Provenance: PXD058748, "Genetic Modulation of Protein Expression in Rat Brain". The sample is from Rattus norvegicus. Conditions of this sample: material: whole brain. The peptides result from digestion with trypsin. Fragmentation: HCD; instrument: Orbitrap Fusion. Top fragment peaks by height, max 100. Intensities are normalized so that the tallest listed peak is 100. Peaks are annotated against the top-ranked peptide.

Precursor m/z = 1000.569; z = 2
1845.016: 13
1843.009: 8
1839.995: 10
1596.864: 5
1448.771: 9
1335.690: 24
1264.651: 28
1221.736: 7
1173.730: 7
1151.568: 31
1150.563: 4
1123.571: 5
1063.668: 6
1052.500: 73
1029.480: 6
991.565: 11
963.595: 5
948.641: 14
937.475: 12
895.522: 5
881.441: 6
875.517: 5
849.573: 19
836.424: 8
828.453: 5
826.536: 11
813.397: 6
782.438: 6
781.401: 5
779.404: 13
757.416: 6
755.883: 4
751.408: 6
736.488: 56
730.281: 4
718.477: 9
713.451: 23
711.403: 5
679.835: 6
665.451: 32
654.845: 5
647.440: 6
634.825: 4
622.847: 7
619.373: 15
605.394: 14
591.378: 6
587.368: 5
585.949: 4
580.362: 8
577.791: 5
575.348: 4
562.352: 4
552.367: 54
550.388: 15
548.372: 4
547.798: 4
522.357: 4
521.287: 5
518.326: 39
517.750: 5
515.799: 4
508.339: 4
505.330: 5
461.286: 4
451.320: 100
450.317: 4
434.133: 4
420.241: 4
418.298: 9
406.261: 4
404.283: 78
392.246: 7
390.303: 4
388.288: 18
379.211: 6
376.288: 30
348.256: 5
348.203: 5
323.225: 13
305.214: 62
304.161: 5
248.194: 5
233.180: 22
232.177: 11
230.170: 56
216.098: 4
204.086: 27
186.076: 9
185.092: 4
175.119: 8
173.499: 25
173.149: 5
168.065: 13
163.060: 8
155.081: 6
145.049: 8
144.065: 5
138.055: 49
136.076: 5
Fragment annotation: 451.320 -> y_1 +K[TMTpro] | 552.367 -> y_2 +T | 665.451 -> y_3 +L | 736.488 -> y_4 +A | 849.573 -> y_5 +I | 948.641 -> y_6 +V | 1063.668 -> y_7 +D | 1221.736 -> y_9 +GT | 1596.864 -> y_12 +NTC[Carbamidomethyl] | 404.283 -> b_1 +[TMTpro]-V | 518.326 -> b_2 +N | 619.373 -> b_3 +T | 779.404 -> b_4 +C[Carbamidomethyl] | 836.424 -> b_5 +G | 937.475 -> b_6 +T | 1052.500 -> b_7 +D | 1151.568 -> b_8 +V | 1264.651 -> b_9 +I | 1335.690 -> b_10 +A | 1448.771 -> b_11 +L | 647.440 -> y_3-H2O | 718.477 -> y_4-H2O | 376.288 -> a_1 | 591.378 -> a_3 | 751.408 -> a_4 | 1123.571 -> a_8 | 991.565 -> prec-H2O²⁺ | 216.098 -> internal-NT | 434.133 -> internal-C[Carbamidomethyl]GTD | 305.214 -> whole tag
Rank 1: [TMTpro]-VNTC[Carbamidomethyl]GTDVIALTK[TMTpro], confident, 99%
Modified residues: a TMTpro tag on the N-terminus, carbamidomethylation on C4 and a TMTpro tag on K13 | Elemental formula: C74[13C]14H152N18[15N]4O27S | Theoretical neutral mass: 1999.1269 Da | Intensity explained: 56% | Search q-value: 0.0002